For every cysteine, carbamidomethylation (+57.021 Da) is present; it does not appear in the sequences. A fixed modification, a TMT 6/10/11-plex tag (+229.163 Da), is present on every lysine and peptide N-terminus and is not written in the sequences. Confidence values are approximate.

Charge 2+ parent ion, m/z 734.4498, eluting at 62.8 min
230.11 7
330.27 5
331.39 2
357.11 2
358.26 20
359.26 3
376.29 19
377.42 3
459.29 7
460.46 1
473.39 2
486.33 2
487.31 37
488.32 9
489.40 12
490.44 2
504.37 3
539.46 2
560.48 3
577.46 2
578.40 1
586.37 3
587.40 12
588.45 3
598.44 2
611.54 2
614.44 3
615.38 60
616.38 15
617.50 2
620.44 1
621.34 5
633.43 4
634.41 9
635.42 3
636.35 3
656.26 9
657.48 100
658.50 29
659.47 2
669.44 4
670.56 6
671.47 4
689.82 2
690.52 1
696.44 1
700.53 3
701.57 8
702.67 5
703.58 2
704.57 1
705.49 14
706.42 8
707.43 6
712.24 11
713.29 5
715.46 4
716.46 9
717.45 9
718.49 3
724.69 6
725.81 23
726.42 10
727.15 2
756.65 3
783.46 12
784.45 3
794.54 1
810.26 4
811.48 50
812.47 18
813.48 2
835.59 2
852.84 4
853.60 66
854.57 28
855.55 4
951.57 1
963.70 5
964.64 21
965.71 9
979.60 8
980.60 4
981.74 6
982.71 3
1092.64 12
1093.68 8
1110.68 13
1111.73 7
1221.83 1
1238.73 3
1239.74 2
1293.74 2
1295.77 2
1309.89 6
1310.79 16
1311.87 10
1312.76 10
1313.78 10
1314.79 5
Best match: QEQPVPALK (very strong)
Modifications: only the fixed ones
Elemental formula: C61[13C]8H116N14[15N]2O18
Calculated monoisotopic mass: 1466.8863 Da
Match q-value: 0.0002
Taxon: Synechococcus elongatus
Peaks accounted for:
657.48 y4+
853.60 y6+
615.38 b3+
811.48 b5+
487.31 b2+
658.50 y4+ isotope
854.57 y6+ isotope
964.64 y7-NH3+
358.26 b1+
376.29 y1+
812.47 b5+ isotope
616.38 b3+ isotope
1110.68 y8+
1092.64 b8+
489.40 y2+
783.46 a5+
587.40 a3+
726.42 p-NH3++
488.32 b2+ isotope
965.71 y7-NH3+ isotope
979.60 b7+
1111.73 y8+ isotope
459.29 a2+
981.74 y7+
330.27 a1+
980.60 b7+ isotope
982.71 y7+ isotope
377.42 y1+ isotope
756.65 y5+
560.48 y3+
598.44 b3-NH3+
490.44 y2+ isotope

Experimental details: The biological source of the sample is Synechococcus elongatus PCC 7942 = FACHB-805. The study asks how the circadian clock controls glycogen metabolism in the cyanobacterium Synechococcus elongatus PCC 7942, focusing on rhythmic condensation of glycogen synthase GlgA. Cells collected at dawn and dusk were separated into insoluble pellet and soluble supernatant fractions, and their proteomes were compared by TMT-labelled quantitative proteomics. Sample details: strain: PCC 7942; time: dusk; extract: insoluble pellet fraction. The peptides result from digestion with trypsin. Acquired on Orbitrap Fusion Lumos with CID. Low-resolution MS/MS; allow 0.5 m/z on fragment masses.